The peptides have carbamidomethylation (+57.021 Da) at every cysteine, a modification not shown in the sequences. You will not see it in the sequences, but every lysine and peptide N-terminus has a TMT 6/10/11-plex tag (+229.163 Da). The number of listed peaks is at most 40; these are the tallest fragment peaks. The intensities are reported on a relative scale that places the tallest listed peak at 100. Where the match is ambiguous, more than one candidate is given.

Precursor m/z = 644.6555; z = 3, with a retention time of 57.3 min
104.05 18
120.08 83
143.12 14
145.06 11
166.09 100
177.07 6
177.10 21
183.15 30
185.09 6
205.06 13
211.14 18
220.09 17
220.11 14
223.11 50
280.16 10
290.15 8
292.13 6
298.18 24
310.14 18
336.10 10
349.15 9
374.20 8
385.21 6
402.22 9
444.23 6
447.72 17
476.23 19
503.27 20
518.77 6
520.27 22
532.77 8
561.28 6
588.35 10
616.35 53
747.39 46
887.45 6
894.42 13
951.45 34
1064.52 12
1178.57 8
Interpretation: GDTIMM(+15.99)GIGGFSPLSGF 99%
PTMs: oxidation on M6; Molecular formula: C83[13C]4H135N18[15N]O26S2; Precursor error: +3.9 ppm; Share of listed intensity explained: 82%; Bonds covered: 12 of 16; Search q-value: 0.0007; Source protein: sulfate adenylyltransferase (sat, A0A6P1ZKR7); Species: Oceanidesulfovibrio marinus; Peptide ends: one end was not made by the enzyme
Assigned peaks: y1+ 166.09, imm(F) 120.08, b4+ 616.35, y2+ 223.11, b5+ 747.39, b7+ 951.45, int PL-CO 183.15, int SPL 298.18, y5+ 520.27, b3+ 503.27, int PL 211.14, y3+ 310.14, imm(M) 104.05, b6+ 894.42, int M(+15.99)G 205.06, b8+ 1064.52, int SG 145.06, a4+ 588.35, int MM(+15.99)G 336.10, int SPL-H2O 280.16, int GGFS 349.15, b2+ 402.22, b10+ 1178.57, int SP 185.09, b7-CH4SO+ 887.45, int SPLS 385.21, y3-H2O+ 292.13, int M(+15.99)G-CO 177.07

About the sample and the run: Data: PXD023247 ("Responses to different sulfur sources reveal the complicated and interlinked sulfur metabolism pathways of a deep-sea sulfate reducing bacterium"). The origin of the sample is Oceanidesulfovibrio marinus. Conditions of this sample: run type: fraction series; strain: CS1; material: cells. Peptides were generated by digestion with trypsin. The instrument was Q Exactive Plus, and the fragmentation method was HCD.